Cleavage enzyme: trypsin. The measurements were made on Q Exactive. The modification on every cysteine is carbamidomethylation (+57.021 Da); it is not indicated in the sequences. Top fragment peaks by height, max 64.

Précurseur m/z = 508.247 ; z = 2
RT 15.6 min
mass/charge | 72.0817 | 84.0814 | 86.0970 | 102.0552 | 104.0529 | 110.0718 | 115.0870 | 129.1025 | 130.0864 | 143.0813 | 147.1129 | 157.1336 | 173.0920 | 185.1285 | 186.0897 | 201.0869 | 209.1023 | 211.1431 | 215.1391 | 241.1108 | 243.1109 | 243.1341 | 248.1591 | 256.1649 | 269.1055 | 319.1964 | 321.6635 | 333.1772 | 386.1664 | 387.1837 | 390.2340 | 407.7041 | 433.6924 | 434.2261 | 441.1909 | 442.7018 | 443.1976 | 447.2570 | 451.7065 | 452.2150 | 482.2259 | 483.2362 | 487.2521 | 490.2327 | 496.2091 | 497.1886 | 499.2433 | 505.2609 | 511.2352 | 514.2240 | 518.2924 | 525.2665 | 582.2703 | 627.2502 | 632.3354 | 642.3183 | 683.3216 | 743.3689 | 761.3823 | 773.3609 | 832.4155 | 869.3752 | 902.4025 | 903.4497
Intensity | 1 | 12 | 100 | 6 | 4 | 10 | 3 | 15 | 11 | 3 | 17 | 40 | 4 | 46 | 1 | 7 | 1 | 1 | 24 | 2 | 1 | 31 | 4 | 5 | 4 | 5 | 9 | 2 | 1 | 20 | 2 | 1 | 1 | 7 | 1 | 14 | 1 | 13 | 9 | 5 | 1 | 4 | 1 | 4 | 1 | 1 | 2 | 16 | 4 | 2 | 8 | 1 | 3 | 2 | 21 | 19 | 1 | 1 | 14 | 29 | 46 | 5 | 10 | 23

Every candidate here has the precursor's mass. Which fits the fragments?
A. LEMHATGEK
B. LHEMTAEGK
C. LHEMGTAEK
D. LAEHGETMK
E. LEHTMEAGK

Pick A, LEMHATGEK.

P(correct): 99%
Fragment assignments: 84.0814 (imm(K-NH3)), 86.0970 (imm(L/I)), 102.0552 (imm(E)), 104.0529 (imm(M)), 110.0718 (imm(H)), 129.1025 (y(1)-H2O+), 130.0864 (y(1)-NH3+), 147.1129 (y(1)+), 173.0920 (internal AT), 209.1023 (y(4)-NH3++), 215.1391 (a(2)+), 241.1108 (internal MH-CO), 243.1341 (b(2)+), 269.1055 (internal MH), 321.6635 (y(6)++), 333.1772 (y(3)+), 387.1837 (y(7)++), 434.2261 (y(4)+), 441.1909 (internal MHAT), 442.7018 (y(8)-H2O++), 451.7065 (y(8)++), 483.2362 (a(4)+), 487.2521 (y(5)-H2O+), 499.2433 (precursor-H2O++), 505.2609 (y(5)+), 511.2352 (b(4)+), 582.2703 (b(5)+), 642.3183 (y(6)+), 683.3216 (b(6)+), 773.3609 (y(7)+), 869.3752 (b(8)+), 902.4025 (y(8)+)